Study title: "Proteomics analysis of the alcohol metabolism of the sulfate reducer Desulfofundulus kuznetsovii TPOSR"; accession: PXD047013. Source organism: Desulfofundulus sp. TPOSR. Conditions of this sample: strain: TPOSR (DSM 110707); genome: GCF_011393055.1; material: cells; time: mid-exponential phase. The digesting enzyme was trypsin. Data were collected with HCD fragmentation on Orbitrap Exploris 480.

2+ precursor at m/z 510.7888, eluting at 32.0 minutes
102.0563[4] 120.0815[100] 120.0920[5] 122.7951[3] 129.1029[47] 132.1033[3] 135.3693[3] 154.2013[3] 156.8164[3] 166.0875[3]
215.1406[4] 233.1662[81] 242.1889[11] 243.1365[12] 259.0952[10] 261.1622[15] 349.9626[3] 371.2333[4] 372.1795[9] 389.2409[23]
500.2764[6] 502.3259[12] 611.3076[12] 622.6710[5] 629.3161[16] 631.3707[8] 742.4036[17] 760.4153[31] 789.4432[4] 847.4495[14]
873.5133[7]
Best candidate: FLEEIKEL
Confidence: near certain, 99%
Lower-ranked matches: -
Cleavages seen: 7 of 7
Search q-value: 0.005
Measured neutral mass: 1019.563 Da
Ions assigned: imm E at 102.0563, imm F at 120.0815, y1 at 132.1033, a2 at 233.1662, int IK at 242.1889, y2-H2O at 243.1365, int EE at 259.0952, b2 at 261.1622, y3-H2O at 371.2333, int LEE at 372.1795, y3 at 389.2409, int EEIK at 500.2764, y4 at 502.3259, y5 at 631.3707, b6 at 760.4153, y7 at 873.5133